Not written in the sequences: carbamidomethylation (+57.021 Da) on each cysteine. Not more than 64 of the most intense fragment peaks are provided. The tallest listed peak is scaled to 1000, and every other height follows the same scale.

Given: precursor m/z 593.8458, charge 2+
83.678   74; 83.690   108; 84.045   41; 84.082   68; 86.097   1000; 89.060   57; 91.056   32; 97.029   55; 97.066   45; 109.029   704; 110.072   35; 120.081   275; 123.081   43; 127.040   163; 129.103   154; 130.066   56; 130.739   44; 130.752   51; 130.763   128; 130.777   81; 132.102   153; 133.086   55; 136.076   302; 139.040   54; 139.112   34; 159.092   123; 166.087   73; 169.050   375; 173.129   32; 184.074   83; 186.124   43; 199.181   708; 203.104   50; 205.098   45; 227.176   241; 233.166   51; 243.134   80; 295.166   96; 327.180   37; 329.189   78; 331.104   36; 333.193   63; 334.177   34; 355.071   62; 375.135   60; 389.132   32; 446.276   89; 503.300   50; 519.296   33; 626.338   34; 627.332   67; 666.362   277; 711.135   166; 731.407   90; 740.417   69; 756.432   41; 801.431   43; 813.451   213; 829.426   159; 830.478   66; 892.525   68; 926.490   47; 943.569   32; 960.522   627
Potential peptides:
- LLFGKIGYYL 98%
Modified residues: none | Formula: C61H91N11O13 | Theoretical neutral mass: 1185.6798 Da | Mass error: -2.3 ppm | Share of listed intensity explained: 49% | Bonds covered: 5 of 9 | From protein: Protein YIF1B (YIF1B, Q5BJH7) | Position in protein: 241-250 | Measured neutral mass: 1185.677 Da | Order not fixed by the main ion series: K5-Y8
Fragment matches: [(84.082, "K-NH3 immonium"), (86.097, "L/I immonium"), (120.081, "F immonium"), (132.102, "y1"), (136.076, "Y immonium"), (186.124, "internal GK"), (199.181, "a2"), (205.098, "internal FG"), (227.176, "b2"), (295.166, "y2"), (333.193, "internal FGK"), (334.177, "internal IGY"), (446.276, "internal LFGK"), (519.296, "b9-H2O^2"), (756.432, "y6"), (813.451, "y7"), (892.525, "b8"), (960.522, "y8")]

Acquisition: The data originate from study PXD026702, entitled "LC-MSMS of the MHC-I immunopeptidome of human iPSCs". The sample comes from Homo sapiens. These are peptides measured without any protease digest. MS instrument: Q Exactive HF.